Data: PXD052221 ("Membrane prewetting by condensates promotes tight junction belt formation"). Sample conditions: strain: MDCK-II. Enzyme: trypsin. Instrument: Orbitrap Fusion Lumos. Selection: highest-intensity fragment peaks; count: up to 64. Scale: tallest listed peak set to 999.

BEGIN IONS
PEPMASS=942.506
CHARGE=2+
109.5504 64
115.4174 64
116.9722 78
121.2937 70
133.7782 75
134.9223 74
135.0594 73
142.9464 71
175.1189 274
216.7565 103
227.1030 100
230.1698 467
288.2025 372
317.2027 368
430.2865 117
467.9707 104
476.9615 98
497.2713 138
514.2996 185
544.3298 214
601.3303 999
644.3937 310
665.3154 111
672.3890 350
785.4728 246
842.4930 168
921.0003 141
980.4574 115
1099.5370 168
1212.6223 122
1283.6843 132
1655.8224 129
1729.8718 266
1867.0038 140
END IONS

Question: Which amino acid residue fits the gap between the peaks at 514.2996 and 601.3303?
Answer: Difference 87.0307, in line with serine (S) (residue mass 87.0320).

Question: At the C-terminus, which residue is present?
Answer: That is arginine (R).

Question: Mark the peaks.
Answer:
175.1189 → y1
288.2025 → y2
514.2996 → y4
601.3303 → y5
1099.5370 → y10
1212.6223 → y11
317.2027 → b1
430.2865 → b2
544.3298 → b3
672.3890 → b4
785.4728 → b5
842.4930 → b6
1283.6843 → b10
497.2713 → y4-NH3
644.3937 → a4
227.1030 → internal PE
230.1698 → cleaved tag

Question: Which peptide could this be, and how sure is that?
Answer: [+229.1629]-SLNQLGTPQDSPELR
P(correct): 99%